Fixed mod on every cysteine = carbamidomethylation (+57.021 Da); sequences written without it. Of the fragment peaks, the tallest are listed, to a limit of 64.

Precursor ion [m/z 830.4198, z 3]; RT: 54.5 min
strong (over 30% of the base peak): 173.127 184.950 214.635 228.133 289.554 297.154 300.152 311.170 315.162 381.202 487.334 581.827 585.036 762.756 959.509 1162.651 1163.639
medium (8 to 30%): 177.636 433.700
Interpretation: AGVSICIDNM(+15.99)HIPTKKEDFIGK
Estimated confidence: tentative
Observed mass: 2488.238 Da
Fragment assignments:
* 1162.651 = y10+
* 581.827 = y10++
* 228.133 = b3+
* 315.162 = b4+
* 297.154 = b4-H2O+

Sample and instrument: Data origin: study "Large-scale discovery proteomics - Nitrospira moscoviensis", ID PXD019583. Derived from Nitrospira moscoviensis. Experimental condition: run type: fraction series; strain: M-1; genome: NZ_CP011801.1; material: cells; medium: NOB mineral salts medium with nitrite; setting: membrane bioreactor, steady state; extract: soluble protein fraction, high pH reversed-phase fractionated; fraction: high pH fraction 6. Proteins were subjected to digestion with trypsin. Spectrometer: Q Exactive.